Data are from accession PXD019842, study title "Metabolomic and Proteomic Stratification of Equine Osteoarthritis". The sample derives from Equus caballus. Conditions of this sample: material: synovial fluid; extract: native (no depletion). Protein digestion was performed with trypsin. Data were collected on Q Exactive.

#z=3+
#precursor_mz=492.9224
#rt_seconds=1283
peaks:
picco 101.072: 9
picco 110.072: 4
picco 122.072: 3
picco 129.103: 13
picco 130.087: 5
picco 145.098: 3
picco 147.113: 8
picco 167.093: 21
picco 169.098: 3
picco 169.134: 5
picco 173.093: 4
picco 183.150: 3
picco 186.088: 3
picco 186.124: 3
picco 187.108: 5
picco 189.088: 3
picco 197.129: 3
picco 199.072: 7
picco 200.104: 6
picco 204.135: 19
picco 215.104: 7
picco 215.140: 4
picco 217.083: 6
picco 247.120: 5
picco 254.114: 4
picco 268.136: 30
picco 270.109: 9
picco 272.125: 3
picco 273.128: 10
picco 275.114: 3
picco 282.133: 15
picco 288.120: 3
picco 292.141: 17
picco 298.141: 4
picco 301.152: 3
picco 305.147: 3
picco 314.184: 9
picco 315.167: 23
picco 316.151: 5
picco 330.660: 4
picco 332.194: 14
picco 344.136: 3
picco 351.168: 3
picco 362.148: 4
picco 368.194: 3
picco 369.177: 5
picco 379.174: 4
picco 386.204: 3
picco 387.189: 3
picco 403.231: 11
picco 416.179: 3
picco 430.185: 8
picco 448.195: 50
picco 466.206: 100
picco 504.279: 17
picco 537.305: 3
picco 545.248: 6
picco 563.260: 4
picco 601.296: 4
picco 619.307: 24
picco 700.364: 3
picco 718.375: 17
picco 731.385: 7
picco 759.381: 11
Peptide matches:
* GHPSSPPVVDTAQGK (99%)
PTMs: none; Chemical formula: C63H101N19O22; Monoisotopic mass: 1475.7369 Da; Error: +5.8 ppm; Matched intensity: 87%; Cleavages seen: 12 of 14; Precursor neutral mass: 1475.745 Da; Termini: one end was not made by the enzyme; Stretches of unproven order: G1-P3
Ion assignments:
  147.113 y1
  204.135 y2
  332.194 y3
  403.231 y4
  504.279 y5
  619.307 y6
  718.375 y7
  292.141 b3
  379.174 b4
  466.206 b5
  563.260 b6
  282.133 b6 2+
  330.660 b7 2+
  759.381 b8
  129.103 y1-H2O
  130.087 y1-NH3
  186.124 y2-H2O
  187.108 y2-NH3
  314.184 y3-H2O
  315.167 y3-NH3
  386.204 y4-NH3
  601.296 y6-H2O
  301.152 y6-H2O 2+
  700.364 y7-H2O
  448.195 b5-H2O
  545.248 b6-H2O
  273.128 b6-H2O 2+
  167.093 a2
  731.385 a8
  145.098 internal TA-CO
  169.134 internal PV-CO
  173.093 internal TA
  186.088 internal QG
  189.088 internal DT-CO
  197.129 internal PV
  199.072 internal DT-H2O
  200.104 internal AQ
  215.104 internal VD
  217.083 internal DT
  254.114 internal PSS-H2O
  270.109 internal DTA-H2O
  272.125 internal PSS
  288.120 internal DTA
  298.141 internal VDT-H2O
  316.151 internal VDT
  369.177 internal PSSP
  387.189 internal VDTA
  416.179 internal DTAQ
  101.072 imm(Q)
  110.072 imm(H)